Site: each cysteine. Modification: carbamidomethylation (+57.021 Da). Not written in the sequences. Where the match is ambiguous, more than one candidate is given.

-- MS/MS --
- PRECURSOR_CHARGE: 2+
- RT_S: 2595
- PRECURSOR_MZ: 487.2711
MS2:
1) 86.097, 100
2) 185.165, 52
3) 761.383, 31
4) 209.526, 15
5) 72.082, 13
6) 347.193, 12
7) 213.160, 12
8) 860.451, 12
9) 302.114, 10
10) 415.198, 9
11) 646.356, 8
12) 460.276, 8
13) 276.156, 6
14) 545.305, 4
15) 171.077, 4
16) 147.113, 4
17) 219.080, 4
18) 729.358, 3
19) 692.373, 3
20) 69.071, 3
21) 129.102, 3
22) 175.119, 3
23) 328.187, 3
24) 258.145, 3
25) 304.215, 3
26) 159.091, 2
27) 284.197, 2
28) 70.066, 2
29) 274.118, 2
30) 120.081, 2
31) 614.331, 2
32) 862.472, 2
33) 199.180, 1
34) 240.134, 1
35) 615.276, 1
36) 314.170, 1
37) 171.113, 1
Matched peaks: y1 (147.113) | y2 (276.156) | y3 (347.193) | y4 (460.276) | y5 (646.356) | y6 (761.383) | y7 (860.451) | b2 (213.160) | b3 (328.187) | y1-H2O (129.102) | y2-H2O (258.145) | a2 (185.165) | int. DW-CO (274.118) | int. DW (302.114) | int. LAE (314.170) | int. DWL (415.198) | imm V (72.082) | imm L/I (86.097) | imm W (159.091)
Putative IDs:
1. IVDWLAEK (confidence 99%)
Elemental formula: C46H72N10O13 | Calculated mass: 972.5280 Da | Precursor mass error: -0.4 ppm | Matched intensity: 84% | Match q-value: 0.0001 | Protein match: Chaperone protein dnaK3 (dnaK3, P73098) | Protein positions: 231-238 | Organism: Synechocystis sp.

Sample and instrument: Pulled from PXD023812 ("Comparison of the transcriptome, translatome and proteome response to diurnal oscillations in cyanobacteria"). Species sampled: Synechocystis sp. PCC 6803 substr. GT-I. Sample details: strain: PCC 6803 substrain GT-I; material: cells; medium: BG-11; setting: turbidostat photobioreactor, artificial day-night light regime, 7% CO2. Digested with trypsin. The instrument in this experiment was Q Exactive HF; ions were fragmented by HCD.